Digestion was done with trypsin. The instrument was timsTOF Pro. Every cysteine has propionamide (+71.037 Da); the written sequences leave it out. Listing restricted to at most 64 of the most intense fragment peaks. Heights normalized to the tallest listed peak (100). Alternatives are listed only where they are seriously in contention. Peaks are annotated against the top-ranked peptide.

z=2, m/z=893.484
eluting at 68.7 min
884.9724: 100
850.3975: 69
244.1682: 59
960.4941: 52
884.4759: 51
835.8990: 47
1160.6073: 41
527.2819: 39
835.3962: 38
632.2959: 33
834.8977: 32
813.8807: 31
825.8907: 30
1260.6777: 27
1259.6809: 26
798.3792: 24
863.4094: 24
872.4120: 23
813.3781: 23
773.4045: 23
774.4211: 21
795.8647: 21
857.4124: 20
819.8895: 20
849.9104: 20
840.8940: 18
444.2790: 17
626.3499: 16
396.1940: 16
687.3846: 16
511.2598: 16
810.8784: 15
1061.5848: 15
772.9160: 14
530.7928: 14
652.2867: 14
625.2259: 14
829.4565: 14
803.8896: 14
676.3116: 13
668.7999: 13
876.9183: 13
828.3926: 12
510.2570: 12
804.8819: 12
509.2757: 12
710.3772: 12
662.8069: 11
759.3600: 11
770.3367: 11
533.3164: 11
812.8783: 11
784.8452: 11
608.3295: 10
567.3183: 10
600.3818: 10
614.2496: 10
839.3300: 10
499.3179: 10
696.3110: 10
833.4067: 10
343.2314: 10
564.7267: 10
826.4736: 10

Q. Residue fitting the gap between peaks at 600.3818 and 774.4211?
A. Peak-to-peak difference 174.0393; matches cysteine (C) with propionamide, residue mass 174.0463.

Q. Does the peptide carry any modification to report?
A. No reportable modification.

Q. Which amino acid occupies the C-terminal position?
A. K, that is, lysine.

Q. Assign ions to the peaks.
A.
  396.1940 b4-H2O
  444.2790 y4
  509.2757 b5-H2O
  510.2570 b5-NH3
  527.2819 b5
  600.3818 y5
  608.3295 b6-H2O
  626.3499 b6
  710.3772 b7-NH3
  772.9160 y14++
  774.4211 y6
  826.4736 b8
  829.4565 y15++
  884.4759 prec-H2O++
  884.9724 prec-NH3++
  960.4941 y8
  1160.6073 y10
  1259.6809 y11
  1260.6777 y11 iso1

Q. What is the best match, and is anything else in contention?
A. QIGDIVTVGECRPLSK (99%)